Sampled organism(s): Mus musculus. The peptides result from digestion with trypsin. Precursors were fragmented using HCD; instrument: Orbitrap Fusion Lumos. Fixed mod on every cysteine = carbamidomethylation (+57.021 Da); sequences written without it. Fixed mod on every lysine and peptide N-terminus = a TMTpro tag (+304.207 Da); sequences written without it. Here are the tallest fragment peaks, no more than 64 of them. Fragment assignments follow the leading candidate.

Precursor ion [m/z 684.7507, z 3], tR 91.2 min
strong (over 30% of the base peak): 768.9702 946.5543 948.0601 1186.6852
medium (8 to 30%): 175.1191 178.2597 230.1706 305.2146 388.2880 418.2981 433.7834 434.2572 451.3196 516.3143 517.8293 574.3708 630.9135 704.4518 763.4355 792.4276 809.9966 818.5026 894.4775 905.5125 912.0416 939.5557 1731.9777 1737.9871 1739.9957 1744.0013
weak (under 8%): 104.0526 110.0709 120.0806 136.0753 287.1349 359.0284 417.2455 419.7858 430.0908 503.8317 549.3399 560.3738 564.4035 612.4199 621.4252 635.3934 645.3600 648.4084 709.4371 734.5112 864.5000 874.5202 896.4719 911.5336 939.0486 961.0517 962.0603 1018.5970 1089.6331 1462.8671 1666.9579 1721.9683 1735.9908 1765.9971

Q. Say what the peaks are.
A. y1 at 175.1191 | y3 at 417.2455 | y4 at 516.3143 | y5 at 645.3600 | y6 at 792.4276 | y7 at 905.5125 | y8 at 1018.5970 | y9 at 1089.6331 | y10 at 1186.6852 | y11++ at 809.9966 | b1 at 434.2572 | b2++ at 433.7834 | b4++ at 517.8293 | b5++ at 574.3708 | b6++ at 630.9135 | b7++ at 704.4518 | b8++ at 768.9702 | b9++ at 818.5026 | y2-NH3 at 287.1349 | Imm-F at 120.0806 | whole tag at 305.2146

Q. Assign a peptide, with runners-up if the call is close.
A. EKPALIFEVLER
Probability: 99%

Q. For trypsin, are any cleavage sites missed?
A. No site was missed.